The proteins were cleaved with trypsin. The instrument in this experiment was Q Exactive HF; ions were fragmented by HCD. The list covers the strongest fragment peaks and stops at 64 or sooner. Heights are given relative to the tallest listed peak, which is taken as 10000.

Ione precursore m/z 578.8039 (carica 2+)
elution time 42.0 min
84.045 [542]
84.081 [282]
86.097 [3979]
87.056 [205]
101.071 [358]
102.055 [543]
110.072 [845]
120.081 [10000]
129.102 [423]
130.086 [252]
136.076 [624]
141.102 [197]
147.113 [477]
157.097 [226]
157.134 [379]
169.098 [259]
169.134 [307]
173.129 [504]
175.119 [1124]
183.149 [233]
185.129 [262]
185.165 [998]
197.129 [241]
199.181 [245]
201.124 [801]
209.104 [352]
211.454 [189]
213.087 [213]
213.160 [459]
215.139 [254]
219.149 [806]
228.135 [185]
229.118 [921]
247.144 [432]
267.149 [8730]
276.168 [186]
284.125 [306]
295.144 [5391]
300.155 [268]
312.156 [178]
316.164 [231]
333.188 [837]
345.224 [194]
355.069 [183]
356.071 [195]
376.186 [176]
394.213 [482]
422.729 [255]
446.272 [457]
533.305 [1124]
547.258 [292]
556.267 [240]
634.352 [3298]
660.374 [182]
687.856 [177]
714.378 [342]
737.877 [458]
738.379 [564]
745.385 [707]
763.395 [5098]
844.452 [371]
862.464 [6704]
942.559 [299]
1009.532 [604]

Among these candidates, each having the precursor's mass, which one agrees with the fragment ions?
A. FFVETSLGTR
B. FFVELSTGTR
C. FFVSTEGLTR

Answer: A, FFVETSLGTR. For the b and y ions, the match counts are 11 for A, 9 for B and 8 for C.

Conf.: 0.99
Marked peaks:
* 120.081 = imm F
* 267.149 = a2
* 862.464 = y8
* 295.144 = b2
* 763.395 = y7
* 86.097 = imm L/I
* 634.352 = y6
* 533.305 = y5
* 175.119 = y1
* 229.118 = int(VE)
* 333.188 = y3
* 219.149 = int(FV-CO)
* 201.124 = int(SL)
* 745.385 = y7-H2O
* 1009.532 = y9
* 102.055 = imm E
* 84.045 = imm E-H2O
* 173.129 = int(SL-CO)
* 394.213 = b3
* 446.272 = y4
* 247.144 = int(FV)
* 844.452 = y8-H2O
* 422.729 = y8-H2O^2
* 316.164 = y3-NH3
* 276.168 = y2
* 376.186 = int(FVE)